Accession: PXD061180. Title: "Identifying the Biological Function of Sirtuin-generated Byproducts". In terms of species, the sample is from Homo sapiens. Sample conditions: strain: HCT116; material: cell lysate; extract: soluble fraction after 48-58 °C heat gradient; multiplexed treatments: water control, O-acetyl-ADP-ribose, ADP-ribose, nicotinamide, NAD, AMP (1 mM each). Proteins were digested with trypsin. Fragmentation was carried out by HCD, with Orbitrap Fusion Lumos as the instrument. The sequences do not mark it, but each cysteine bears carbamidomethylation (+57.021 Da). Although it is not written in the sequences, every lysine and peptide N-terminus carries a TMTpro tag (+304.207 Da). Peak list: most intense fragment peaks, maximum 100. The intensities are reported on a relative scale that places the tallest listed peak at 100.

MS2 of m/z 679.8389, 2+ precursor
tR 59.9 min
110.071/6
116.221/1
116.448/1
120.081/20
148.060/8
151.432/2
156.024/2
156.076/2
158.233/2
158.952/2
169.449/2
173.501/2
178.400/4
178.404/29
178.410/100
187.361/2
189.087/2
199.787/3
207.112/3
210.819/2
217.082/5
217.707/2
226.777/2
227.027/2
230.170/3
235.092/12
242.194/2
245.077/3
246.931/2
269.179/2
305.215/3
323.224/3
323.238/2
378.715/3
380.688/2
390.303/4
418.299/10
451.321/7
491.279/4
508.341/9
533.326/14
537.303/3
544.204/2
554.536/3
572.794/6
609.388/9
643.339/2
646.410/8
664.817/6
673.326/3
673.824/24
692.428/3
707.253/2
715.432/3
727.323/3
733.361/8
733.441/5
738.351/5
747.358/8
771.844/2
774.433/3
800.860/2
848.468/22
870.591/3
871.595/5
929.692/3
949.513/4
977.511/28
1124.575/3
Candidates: {"LDISDEFSE": 0.99}
Modifications: only the fixed ones | Molecular formula: C53[13C]7H92N10[15N]2O23 | Monoisotopic mass: 1357.6574 Da | Precursor mass error: +4.3 ppm | Explained intensity: 32% | Bond coverage: 8 of 8 | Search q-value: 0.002 | Peptide ends: one end was not made by the enzyme | Stretches of unproven order: none
Fragment annotation: 977.511: b6, 848.468: b5, 120.081: imm F, 533.326: b2, 235.092: y2, 418.299: b1, 148.060: y1, 646.410: b3, 733.441: b4, 217.082: y2-H2O, 949.513: a6, 390.303: a1, 1124.575: b7, 305.215: whole tag, 715.432: b4-H2O